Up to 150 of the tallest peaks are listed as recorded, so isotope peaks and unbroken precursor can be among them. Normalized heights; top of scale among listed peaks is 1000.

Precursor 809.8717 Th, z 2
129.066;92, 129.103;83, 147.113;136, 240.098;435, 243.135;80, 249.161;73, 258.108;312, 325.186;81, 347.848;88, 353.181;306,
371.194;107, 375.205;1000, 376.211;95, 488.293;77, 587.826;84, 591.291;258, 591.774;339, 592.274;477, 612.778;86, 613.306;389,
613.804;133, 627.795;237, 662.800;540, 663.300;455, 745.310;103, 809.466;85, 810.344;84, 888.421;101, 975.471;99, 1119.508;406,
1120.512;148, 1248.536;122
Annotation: 129.103: y1-H2O; 147.113: y1; 240.098: b2-H2O; 243.135: int(LE); 258.108: b2; 353.181: b3-H2O; 371.194: b3; 375.205: y3; 376.211: y3 M+1; 488.293: y4; 888.421: y8; 975.471: y9; 1119.508: y11; 1120.512: y11 M+1; 1248.536: y12
Candidate: EQLEGSSGNNN[Deamidated]IPMK
Posterior probability: 35%
Close rivals: EQLEGSSGN[Deamidated]NNIPMK (30%); EQLEGSSGNN[Deamidated]NIPMK (30%)
The site of the modification is ambiguous.

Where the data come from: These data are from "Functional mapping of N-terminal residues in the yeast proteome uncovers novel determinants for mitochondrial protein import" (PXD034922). Biological source: Saccharomyces cerevisiae. Sample conditions: strain: BY4741; material: cells; genotype: ARD1-protein A tagged; treatment: bait Ard1p (NatA); extract: IgG affinity purification of translating ribosomes (sel-TRAP). Digestion of the proteins employed trypsin. Data were collected with HCD fragmentation on Q Exactive.